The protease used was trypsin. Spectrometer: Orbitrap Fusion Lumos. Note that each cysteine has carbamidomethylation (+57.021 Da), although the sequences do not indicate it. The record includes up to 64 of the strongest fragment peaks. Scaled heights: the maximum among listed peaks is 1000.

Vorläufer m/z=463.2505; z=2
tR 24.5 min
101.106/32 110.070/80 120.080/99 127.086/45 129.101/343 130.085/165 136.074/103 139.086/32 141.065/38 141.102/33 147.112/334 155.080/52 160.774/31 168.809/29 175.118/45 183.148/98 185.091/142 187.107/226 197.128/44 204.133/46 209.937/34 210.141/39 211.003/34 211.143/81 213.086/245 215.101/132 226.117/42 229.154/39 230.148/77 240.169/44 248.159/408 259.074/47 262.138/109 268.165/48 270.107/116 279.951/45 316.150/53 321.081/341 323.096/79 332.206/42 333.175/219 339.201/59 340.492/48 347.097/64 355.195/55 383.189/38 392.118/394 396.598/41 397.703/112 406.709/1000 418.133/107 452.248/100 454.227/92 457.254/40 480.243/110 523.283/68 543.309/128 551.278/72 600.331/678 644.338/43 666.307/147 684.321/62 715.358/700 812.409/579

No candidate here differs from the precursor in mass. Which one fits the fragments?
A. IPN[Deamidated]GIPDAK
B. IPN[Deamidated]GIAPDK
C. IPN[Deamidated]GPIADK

C. How many b and y ions match? 9 for A, 9 for B and 11 for C.

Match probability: 0.99
Marked peaks: 406.71 is y8++; 715.36 is y7; 600.33 is y6; 812.41 is y8; 129.10 is y1-H2O; 147.11 is y1; 213.09 is internal PN[Deamidated]; 333.18 is y3; 130.09 is y1-NH3; 185.09 is internal PN[Deamidated]-CO; 543.31 is y5; 270.11 is internal PN[Deamidated]G; 397.70 is y8-H2O++; 480.24 is b5; 262.14 is y2; 452.25 is a5; 183.15 is a2; 211.14 is b2; 551.28 is internal PN[Deamidated]GPIA; 339.20 is internal GPIA; 355.20 is a4; 316.15 is y3-NH3; 155.08 is internal GP; 268.17 is internal GPI; 127.09 is internal GP-CO; 383.19 is b4; 101.11 is imm(K)